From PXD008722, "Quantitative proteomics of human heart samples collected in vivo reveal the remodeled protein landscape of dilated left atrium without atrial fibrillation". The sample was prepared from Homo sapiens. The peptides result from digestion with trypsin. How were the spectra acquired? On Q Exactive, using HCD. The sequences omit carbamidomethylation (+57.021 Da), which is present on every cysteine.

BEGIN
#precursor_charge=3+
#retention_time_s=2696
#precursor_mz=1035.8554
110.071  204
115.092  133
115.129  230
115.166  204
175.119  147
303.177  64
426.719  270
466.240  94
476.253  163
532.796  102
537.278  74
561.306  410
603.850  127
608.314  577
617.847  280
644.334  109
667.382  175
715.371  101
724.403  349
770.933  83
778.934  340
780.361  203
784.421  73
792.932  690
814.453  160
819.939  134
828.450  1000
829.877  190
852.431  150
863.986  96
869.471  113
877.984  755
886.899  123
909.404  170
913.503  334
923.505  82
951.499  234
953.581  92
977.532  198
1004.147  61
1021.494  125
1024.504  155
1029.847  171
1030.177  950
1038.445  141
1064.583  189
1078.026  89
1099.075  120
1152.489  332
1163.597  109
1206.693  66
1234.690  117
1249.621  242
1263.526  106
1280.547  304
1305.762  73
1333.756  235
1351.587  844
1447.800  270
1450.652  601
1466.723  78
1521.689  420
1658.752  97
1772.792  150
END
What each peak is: b16++ 828.45 | precursor-NH3+++ 1030.18 | y12+ 1351.59 | b17++ 877.98 | b15++ 792.93 | y13+ 1450.65 | y5+ 608.31 | y14+ 1521.69 | b11++ 561.31 | b14++ 724.40 | b18++ 913.50 | y10+ 1152.49 | y11+ 1280.55 | b12++ 617.85 | b14+ 1447.80 | b8++ 426.72 | b24++ 1249.62 | b13+ 1333.76 | b9+ 951.50 | Imm-H 110.07 | y7+ 780.36 | b19++ 977.53 | y15++ 829.88 | b10+ 1064.58 | b13++ 667.38 | precursor-H2O+++ 1029.85 | y8+ 909.40 | b9++ 476.25 | b8+ 852.43 | y16+ 1772.79 | y1+ 175.12 | y9+ 1038.45 | b16-NH3++ 819.94 | y19++ 1021.49 | y16++ 886.90 | b21++ 1099.08 | b12+ 1234.69 | b17-NH3++ 869.47 | b6+ 644.33 | b22++ 1163.60 | y11-NH3+ 1263.53 | b10++ 532.80 | b7+ 715.37 | y15+ 1658.75 | y3+ 466.24 | y20++ 1078.03 | a9+ 923.51 | y28-NH3++ 1466.72 | y4+ 537.28 | a13+ 1305.76 | b15-NH3++ 784.42 | a12+ 1206.69 | y2+ 303.18
Best match: RLSGTEAHVLGLVNHAVAQNEEGDAAYQR, near certain
Share of listed intensity explained: 89%; Bonds covered: 22 of 28; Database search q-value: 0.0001; Taxon: Homo sapiens; Observed mass: 3104.544 Da